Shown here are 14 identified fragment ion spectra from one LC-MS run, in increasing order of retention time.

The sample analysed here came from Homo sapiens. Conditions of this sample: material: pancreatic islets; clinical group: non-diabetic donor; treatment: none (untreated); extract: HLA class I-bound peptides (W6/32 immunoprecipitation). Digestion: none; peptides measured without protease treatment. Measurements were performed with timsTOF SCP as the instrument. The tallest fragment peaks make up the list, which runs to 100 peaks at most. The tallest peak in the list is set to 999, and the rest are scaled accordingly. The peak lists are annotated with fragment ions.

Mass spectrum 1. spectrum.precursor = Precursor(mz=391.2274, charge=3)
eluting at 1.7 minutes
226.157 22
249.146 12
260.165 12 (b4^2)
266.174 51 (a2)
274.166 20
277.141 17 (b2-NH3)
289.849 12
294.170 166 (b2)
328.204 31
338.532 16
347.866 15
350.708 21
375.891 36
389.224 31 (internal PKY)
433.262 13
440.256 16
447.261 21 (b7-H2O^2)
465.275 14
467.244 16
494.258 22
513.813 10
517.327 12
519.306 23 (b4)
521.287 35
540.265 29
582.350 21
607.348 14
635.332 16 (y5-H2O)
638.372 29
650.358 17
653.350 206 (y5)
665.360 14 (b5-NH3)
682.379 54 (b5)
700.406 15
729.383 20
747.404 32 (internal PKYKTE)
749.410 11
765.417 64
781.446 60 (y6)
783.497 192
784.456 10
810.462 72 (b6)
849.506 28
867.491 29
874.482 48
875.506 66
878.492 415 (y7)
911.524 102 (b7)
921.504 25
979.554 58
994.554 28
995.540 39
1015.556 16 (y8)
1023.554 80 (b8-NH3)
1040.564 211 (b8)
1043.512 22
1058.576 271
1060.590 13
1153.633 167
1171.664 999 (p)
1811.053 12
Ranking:
- RHPKYKTEL [99%]
Theoretical neutral mass: 1170.6509 Da | Intensity explained: 63% | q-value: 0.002

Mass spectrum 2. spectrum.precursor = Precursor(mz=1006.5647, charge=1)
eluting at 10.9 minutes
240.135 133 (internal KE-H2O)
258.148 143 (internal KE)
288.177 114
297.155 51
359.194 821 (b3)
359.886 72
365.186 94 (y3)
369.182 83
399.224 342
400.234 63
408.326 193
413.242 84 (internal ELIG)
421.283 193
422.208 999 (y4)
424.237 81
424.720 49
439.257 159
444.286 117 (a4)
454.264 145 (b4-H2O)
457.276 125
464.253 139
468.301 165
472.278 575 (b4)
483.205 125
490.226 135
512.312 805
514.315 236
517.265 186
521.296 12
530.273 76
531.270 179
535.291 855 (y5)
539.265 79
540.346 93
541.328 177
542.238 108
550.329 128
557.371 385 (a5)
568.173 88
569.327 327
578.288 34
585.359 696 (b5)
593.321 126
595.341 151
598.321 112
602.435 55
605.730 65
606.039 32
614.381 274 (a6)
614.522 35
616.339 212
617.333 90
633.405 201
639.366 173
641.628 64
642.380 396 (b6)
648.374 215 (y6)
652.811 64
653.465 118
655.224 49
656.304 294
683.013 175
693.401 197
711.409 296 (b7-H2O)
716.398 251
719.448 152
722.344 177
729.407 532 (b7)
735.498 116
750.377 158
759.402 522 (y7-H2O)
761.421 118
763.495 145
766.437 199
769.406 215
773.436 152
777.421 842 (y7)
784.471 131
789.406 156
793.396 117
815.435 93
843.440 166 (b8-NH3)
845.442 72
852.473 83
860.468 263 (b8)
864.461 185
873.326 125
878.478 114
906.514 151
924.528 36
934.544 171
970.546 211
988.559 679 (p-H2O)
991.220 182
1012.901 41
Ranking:
- TKELIGSMK [99%]
Theoretical neutral mass: 1005.5529 Da | Intensity explained: 47% | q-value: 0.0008

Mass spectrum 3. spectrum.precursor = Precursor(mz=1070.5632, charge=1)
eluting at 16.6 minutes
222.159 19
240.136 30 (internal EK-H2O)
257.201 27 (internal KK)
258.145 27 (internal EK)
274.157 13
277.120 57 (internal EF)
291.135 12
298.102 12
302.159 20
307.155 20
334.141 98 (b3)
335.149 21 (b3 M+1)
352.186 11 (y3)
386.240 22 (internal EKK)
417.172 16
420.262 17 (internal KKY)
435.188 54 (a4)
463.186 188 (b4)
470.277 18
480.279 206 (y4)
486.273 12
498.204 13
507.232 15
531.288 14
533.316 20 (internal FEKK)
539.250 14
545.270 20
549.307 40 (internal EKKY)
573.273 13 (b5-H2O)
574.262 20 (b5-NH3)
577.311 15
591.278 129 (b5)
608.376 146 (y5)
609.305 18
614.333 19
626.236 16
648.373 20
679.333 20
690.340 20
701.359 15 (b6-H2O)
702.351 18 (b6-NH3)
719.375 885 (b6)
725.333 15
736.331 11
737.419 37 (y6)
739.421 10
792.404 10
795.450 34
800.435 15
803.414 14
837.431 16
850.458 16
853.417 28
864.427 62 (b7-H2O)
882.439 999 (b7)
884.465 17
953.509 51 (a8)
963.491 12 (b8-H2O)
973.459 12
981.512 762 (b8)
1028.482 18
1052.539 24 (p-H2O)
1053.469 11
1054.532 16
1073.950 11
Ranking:
- GEFEKKYVA [99%]
Theoretical neutral mass: 1069.5444 Da | Intensity explained: 87% | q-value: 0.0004

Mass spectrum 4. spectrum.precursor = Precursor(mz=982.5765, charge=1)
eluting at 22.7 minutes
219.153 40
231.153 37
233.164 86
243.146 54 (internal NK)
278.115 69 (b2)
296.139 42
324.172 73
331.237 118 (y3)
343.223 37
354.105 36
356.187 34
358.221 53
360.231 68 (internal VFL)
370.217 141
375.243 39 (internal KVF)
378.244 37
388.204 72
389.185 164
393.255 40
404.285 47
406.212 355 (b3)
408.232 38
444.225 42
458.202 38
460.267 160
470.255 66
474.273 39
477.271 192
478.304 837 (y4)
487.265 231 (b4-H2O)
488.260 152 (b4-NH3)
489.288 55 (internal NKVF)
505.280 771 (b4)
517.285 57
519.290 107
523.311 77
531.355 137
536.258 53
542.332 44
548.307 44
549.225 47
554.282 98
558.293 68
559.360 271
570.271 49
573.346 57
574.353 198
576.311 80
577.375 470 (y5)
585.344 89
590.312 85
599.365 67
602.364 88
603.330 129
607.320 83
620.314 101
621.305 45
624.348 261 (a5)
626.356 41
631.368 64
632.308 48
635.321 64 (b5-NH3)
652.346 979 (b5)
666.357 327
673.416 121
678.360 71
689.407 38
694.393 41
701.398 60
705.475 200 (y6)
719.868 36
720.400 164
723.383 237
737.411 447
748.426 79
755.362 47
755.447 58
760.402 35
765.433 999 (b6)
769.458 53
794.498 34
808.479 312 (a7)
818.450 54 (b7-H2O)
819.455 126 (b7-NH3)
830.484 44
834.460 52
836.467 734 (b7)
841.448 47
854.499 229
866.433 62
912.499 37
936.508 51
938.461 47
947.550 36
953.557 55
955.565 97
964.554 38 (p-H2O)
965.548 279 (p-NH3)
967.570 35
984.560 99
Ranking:
- YNKVFLAK [99%]
Theoretical neutral mass: 981.5648 Da | Intensity explained: 53% | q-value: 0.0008

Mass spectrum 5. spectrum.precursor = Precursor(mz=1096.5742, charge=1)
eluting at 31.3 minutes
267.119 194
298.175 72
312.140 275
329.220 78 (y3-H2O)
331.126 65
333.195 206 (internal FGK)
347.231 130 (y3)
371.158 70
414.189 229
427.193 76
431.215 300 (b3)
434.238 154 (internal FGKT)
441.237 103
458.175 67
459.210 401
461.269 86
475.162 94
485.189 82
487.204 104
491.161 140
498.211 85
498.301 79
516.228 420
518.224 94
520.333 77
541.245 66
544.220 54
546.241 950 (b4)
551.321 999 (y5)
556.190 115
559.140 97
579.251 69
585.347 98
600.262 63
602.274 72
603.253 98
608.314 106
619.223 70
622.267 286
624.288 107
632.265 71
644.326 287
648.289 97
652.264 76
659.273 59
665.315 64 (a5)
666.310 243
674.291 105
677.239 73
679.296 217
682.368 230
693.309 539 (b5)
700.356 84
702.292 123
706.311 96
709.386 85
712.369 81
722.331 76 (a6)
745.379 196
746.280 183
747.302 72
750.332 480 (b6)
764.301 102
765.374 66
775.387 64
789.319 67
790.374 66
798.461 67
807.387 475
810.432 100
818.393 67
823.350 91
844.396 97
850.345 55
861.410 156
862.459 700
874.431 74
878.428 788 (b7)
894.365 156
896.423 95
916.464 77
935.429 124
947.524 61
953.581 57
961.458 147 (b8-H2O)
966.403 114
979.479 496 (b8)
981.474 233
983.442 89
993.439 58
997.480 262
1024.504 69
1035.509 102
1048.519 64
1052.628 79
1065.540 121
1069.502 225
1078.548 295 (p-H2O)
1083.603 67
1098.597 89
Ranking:
- WMIDFGKTV [90%]
Theoretical neutral mass: 1095.5423 Da | Intensity explained: 34% | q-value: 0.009

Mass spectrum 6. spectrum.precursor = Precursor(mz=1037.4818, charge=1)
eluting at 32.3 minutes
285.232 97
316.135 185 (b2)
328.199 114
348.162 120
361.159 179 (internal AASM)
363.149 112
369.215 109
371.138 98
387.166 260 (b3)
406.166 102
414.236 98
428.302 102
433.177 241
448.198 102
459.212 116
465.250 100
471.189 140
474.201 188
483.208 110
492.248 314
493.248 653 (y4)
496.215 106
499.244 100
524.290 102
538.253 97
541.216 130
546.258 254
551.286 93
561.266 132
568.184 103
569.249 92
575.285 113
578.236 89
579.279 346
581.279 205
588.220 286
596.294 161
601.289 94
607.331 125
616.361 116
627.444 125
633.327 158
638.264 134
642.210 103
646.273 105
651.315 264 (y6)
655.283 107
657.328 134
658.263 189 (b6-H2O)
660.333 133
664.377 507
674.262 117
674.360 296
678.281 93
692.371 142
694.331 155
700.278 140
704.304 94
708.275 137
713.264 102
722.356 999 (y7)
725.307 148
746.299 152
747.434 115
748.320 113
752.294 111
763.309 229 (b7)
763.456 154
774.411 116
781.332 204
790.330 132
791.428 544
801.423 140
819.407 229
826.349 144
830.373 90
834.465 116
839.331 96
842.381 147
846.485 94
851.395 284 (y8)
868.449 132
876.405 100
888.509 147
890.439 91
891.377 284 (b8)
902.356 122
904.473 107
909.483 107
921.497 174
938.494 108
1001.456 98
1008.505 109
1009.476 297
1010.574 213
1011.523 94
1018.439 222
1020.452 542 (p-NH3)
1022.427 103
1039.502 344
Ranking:
- WEAASMSQK [99%]
Theoretical neutral mass: 1036.4648 Da | Intensity explained: 24% | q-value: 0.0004

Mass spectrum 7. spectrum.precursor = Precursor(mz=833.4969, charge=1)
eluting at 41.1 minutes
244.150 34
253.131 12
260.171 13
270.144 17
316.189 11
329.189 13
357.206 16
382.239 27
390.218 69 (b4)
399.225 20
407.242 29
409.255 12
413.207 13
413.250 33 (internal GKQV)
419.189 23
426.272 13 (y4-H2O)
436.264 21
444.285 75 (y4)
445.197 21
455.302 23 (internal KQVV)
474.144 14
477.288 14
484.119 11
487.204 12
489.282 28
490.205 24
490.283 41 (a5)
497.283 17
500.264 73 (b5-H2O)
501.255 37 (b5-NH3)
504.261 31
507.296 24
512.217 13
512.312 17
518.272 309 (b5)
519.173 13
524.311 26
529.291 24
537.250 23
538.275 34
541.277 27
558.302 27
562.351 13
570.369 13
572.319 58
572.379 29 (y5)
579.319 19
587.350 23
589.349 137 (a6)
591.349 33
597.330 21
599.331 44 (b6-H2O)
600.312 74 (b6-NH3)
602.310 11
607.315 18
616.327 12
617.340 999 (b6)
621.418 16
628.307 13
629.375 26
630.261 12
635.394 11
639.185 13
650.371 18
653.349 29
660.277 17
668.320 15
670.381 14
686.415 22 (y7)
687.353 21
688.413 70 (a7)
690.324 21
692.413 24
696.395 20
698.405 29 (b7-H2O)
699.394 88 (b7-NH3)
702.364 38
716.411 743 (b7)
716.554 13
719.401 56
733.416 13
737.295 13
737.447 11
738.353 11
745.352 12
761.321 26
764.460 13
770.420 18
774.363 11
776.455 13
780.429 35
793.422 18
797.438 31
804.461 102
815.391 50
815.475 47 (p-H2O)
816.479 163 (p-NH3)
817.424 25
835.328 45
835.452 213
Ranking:
- FGGKQVVV [99%]
Theoretical neutral mass: 832.4807 Da | Intensity explained: 62% | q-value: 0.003

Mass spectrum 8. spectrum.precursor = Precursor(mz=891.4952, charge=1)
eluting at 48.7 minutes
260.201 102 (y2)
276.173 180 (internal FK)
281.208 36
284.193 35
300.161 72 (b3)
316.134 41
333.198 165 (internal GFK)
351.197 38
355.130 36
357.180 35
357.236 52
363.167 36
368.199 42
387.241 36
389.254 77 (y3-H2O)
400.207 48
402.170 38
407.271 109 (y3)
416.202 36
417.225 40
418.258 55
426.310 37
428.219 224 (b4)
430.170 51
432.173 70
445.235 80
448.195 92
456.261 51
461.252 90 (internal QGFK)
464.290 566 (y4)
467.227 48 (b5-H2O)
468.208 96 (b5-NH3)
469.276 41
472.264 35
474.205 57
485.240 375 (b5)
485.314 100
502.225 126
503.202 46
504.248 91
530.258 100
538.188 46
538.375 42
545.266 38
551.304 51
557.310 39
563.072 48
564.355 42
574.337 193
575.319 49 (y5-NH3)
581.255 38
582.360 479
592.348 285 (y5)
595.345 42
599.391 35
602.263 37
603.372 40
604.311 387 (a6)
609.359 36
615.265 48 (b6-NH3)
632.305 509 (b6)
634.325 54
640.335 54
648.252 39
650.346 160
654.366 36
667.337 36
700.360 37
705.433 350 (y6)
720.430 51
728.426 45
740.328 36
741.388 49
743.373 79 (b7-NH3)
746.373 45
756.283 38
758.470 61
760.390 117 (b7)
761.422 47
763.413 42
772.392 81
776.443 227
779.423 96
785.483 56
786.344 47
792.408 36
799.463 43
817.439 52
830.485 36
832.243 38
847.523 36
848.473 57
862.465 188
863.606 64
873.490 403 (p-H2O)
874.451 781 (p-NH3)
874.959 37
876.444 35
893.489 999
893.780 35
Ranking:
- DALQGFKI [99%]
Theoretical neutral mass: 890.4862 Da | Intensity explained: 47% | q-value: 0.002

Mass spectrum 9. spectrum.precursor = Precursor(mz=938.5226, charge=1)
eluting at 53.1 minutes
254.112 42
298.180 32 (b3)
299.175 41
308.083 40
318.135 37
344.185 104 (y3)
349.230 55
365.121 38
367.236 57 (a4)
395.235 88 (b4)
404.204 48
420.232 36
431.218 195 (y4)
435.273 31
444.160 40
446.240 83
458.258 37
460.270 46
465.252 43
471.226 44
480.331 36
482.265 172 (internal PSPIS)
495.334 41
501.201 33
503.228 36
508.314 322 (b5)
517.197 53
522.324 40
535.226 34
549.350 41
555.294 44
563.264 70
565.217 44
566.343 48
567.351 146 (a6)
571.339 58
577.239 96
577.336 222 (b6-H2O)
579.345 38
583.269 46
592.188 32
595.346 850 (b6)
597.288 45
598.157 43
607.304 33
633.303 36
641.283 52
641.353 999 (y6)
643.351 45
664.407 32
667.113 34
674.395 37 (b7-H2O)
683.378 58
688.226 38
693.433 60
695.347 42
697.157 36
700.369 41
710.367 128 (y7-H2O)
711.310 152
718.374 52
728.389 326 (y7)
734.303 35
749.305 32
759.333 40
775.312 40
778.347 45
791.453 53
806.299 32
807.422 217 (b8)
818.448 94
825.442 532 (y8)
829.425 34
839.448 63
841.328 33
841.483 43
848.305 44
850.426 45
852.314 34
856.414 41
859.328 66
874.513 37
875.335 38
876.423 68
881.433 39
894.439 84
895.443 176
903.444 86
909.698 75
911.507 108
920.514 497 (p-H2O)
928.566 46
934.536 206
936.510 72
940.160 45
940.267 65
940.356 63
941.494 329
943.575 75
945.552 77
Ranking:
- LPSPISPDI [99%]
Theoretical neutral mass: 937.5120 Da | Intensity explained: 51% | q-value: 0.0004

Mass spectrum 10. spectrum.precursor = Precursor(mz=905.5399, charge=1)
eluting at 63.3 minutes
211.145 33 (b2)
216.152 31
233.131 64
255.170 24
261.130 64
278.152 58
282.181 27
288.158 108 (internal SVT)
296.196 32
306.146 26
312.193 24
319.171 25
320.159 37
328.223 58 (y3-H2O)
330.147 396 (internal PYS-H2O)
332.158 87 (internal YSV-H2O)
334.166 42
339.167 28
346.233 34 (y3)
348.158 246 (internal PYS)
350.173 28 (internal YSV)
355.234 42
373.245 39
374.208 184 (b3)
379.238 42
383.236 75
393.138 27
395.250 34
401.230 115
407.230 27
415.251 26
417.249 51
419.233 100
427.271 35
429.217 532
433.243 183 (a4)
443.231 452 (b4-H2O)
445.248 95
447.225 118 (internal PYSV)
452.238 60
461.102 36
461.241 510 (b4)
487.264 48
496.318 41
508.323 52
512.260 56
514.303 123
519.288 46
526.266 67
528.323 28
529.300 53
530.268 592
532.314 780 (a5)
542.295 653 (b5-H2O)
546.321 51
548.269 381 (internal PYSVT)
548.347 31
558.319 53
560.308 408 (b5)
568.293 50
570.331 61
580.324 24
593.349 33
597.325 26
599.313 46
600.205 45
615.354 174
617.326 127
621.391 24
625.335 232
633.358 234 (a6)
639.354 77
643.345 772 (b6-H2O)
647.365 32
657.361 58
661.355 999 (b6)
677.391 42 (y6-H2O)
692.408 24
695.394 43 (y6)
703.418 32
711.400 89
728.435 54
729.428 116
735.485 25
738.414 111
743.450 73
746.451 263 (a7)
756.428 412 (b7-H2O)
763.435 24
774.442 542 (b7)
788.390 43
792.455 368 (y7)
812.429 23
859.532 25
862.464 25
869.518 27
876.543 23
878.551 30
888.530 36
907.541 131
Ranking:
- LPYSVTLI [99%]
Theoretical neutral mass: 904.5270 Da | Intensity explained: 63% | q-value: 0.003

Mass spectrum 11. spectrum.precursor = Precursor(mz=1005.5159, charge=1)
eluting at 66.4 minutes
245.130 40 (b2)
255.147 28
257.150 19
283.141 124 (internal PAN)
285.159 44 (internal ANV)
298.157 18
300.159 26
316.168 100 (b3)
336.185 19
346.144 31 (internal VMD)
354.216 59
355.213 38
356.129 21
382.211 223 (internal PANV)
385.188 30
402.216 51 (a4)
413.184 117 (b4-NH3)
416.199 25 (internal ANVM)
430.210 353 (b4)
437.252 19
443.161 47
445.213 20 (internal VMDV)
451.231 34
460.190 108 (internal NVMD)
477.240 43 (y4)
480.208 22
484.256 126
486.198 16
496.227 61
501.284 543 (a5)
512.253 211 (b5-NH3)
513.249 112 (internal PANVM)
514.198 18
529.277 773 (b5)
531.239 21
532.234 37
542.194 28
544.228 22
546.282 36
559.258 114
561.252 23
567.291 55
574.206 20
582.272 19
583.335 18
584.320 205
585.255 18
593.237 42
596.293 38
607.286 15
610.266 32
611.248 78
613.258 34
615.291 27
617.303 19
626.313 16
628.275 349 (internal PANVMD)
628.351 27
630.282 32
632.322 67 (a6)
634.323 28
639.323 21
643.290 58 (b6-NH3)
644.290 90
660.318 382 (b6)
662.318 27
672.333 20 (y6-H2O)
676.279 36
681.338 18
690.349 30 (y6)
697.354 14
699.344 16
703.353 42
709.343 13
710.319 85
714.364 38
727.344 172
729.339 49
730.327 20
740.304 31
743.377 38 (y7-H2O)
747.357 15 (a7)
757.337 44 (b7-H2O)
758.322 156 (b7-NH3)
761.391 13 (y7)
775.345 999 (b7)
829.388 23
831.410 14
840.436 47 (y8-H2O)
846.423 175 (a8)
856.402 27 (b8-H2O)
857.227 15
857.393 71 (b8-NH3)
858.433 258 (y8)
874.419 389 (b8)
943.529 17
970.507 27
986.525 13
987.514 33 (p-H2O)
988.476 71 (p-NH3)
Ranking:
- FPANVMDVI [99%]
Theoretical neutral mass: 1004.5001 Da | Intensity explained: 72% | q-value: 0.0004

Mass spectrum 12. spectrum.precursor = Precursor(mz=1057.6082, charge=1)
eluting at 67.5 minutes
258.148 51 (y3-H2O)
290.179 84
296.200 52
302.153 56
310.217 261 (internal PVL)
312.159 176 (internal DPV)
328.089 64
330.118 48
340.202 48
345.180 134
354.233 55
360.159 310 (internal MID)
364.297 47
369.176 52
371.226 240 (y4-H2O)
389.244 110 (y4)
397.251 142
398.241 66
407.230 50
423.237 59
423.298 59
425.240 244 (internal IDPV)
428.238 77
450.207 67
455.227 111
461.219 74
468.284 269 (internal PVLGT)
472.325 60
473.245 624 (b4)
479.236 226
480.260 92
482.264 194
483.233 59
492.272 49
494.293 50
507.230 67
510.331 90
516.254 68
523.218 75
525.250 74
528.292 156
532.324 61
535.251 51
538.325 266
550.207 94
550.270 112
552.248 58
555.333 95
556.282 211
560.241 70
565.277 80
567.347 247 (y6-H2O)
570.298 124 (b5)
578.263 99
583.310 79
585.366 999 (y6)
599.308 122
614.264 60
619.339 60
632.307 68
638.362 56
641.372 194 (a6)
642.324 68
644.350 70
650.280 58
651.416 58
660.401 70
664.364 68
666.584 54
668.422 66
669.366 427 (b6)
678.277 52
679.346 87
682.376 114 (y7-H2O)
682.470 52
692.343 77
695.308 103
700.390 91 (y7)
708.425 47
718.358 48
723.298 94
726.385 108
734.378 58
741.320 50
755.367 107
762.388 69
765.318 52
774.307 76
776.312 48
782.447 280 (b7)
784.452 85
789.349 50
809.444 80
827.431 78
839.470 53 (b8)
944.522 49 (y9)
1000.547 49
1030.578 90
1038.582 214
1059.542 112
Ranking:
- IMIDPVLGTV [99%]
Theoretical neutral mass: 1056.5889 Da | Intensity explained: 42% | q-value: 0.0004

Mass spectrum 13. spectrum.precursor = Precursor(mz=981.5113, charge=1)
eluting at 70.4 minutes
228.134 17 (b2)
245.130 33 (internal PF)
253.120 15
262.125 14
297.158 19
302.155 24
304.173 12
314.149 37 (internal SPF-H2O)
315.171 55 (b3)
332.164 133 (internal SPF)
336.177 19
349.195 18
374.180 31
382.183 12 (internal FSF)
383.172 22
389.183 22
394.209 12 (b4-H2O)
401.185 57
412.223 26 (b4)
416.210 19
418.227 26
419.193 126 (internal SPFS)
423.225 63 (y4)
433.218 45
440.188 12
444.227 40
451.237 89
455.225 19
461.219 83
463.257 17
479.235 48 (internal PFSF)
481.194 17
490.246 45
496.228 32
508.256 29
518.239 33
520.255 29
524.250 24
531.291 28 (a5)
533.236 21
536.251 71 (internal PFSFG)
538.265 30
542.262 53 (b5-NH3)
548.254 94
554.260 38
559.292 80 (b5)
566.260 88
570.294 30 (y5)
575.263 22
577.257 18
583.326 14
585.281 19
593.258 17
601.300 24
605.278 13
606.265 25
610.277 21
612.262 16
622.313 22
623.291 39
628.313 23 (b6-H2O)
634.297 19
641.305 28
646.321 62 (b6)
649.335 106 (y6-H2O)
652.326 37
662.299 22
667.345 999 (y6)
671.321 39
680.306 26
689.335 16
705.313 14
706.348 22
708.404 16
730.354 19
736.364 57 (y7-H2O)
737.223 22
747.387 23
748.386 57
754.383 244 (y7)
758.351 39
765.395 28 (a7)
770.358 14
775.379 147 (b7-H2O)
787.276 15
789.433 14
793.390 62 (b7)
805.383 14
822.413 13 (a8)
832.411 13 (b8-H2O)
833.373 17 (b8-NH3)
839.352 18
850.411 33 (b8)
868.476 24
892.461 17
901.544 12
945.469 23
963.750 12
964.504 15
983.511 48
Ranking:
- NISPFSFGL [99%]
Theoretical neutral mass: 980.4967 Da | Intensity explained: 57% | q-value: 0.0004

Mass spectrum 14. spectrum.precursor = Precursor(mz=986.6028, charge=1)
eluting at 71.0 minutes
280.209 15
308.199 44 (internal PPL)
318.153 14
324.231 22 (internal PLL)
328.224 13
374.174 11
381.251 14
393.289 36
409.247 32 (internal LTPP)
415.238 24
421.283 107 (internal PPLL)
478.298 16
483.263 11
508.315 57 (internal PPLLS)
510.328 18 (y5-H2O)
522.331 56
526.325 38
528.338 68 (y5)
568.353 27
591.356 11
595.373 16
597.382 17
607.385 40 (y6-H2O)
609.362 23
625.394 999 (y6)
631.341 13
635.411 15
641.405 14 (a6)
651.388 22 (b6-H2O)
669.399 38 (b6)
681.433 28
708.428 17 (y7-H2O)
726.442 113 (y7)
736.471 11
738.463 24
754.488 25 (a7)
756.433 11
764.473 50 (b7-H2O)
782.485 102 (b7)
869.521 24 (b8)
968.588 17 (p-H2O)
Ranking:
- FLTPPLLSV [99%]
Theoretical neutral mass: 985.5848 Da | Intensity explained: 80% | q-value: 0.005